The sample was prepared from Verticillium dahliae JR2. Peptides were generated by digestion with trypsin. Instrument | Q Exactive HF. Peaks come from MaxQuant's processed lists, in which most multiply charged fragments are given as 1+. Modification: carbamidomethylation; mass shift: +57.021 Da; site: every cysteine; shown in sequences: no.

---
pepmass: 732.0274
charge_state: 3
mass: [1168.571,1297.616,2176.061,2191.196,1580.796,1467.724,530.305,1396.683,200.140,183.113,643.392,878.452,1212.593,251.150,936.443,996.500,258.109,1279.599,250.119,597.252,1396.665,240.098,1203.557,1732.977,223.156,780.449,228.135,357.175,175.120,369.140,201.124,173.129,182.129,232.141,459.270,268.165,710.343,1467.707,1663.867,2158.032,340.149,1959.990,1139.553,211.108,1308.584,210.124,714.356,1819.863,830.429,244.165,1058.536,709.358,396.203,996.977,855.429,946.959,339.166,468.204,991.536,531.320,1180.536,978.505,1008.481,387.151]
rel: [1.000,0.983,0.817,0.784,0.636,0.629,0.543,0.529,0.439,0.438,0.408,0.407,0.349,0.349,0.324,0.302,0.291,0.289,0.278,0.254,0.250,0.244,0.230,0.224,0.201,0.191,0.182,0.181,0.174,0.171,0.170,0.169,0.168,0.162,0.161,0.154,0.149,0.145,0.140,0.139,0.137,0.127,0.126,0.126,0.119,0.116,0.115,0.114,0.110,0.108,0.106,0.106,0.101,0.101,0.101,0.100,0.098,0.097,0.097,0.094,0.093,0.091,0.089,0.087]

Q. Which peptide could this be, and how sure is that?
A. {"QVEQELAVEGDESHIANIGR": "99%"}

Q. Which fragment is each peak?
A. [(175.120, "y1"), (200.140, "a2"), (210.124, "b2-18"), (211.108, "b2-17"), (223.156, "int(HI-28)"), (228.135, "b2"), (232.141, "y2"), (240.098, "int(EQ-18)"), (251.150, "int(HI)"), (258.109, "int(EQ)"), (339.166, "b3-18"), (340.149, "b3-17"), (357.175, "b3"), (369.140, "int(EQE-18)"), (387.151, "int(EQE)"), (459.270, "y4"), (530.305, "y5"), (597.252, "b5-17"), (643.392, "y6"), (709.358, "b6-18"), (710.343, "b6-17"), (780.449, "y7"), (855.429, "y16^2"), (978.505, "y9-18"), (1168.571, "y11"), (1279.599, "y12-18"), (1297.616, "y12"), (1396.683, "y13"), (1467.724, "y14"), (1580.796, "y15")]

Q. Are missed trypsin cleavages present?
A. Count: 0.

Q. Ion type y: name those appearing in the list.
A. y1, y2, y4, y5, y6, y7, y11, y12, y13, y14, y15 and y16.